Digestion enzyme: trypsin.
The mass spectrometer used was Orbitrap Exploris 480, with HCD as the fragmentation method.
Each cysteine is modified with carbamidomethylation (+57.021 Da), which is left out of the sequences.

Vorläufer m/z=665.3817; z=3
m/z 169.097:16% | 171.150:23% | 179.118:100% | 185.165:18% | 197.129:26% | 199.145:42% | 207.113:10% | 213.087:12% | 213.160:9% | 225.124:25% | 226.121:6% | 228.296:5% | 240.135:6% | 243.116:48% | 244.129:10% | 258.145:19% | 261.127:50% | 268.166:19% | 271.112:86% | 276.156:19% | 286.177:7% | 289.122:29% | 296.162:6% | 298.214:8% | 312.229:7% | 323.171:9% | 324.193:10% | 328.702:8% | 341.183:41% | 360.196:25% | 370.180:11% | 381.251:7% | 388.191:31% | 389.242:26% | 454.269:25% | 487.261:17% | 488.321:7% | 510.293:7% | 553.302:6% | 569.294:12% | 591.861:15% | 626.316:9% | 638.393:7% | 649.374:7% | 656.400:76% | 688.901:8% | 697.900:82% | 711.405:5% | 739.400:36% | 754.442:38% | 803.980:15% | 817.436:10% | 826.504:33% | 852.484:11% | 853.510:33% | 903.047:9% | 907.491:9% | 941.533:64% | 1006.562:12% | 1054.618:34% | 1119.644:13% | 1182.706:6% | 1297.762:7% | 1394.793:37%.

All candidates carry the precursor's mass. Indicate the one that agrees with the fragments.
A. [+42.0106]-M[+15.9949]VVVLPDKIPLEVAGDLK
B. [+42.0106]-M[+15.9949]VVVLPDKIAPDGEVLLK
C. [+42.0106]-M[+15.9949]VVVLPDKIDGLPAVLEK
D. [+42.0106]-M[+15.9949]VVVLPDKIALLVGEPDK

It is C, [+42.0106]-M[+15.9949]VVVLPDKIDGLPAVLEK. Ion matches (b and y): 15 for A, 15 for B, 19 for C and 15 for D.

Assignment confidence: strong
Assigned peaks:
271.11,b2-H2O
697.90,y13(2+)
656.40,y6
941.53,y9
261.13,a2
199.15,int VV
341.18,int PDK
754.44,y14(2+)
1394.79,y13
1054.62,y10
853.51,y16(2+)
826.50,y8
388.19,b3
289.12,b2
389.24,y3
225.12,b2-CH4SO
360.20,a3
454.27,int LPDK
171.15,int VV-CO
276.16,y2
258.15,y2-H2O
268.17,int GLP
185.17,int VL-CO
487.26,b4
169.10,int PA
803.98,y15(2+)
591.86,y11(2+)
569.29,int PDKID
213.09,int PD
370.18,b3-H2O
244.13,int DK
324.19,b3-CH4SO
213.16,int VL
903.05,y17(2+)
626.32,int PDKIDG
328.70,y6(2+)
298.21,int VVV
688.90,y13-H2O(2+)
649.37,y12(2+)
381.25,int LPAV
638.39,y6-H2O
312.23,int VVL
510.29,int PAVLE
1182.71,y11